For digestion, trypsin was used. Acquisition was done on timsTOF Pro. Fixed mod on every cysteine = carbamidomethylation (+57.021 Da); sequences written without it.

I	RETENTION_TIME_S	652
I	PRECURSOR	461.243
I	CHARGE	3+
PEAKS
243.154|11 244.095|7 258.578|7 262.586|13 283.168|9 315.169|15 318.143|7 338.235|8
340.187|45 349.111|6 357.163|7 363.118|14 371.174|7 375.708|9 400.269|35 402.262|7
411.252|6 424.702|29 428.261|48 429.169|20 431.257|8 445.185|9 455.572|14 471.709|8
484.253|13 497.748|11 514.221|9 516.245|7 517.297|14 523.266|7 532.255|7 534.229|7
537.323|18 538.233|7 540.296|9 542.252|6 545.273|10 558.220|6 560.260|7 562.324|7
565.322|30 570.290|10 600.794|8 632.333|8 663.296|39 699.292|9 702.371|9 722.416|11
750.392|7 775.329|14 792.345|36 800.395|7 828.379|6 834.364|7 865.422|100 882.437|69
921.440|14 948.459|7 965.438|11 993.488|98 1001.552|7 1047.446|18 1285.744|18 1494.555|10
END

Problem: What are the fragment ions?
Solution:
m/z 517.297: y4
m/z 632.333: y5
m/z 428.261: b4
m/z 565.322: b5
m/z 283.168: b5++
m/z 340.187: b6++
m/z 750.392: b7
m/z 375.708: b7++
m/z 865.422: b8
m/z 993.488: b9
m/z 424.702: b8-NH3++
m/z 545.273: b10-NH3++
m/z 400.269: a4
m/z 537.323: a5
m/z 455.572: precursor-NH3+++
m/z 244.095: int DQ

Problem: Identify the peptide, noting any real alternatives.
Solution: RASLHNADQIEK
Match probability: 0.99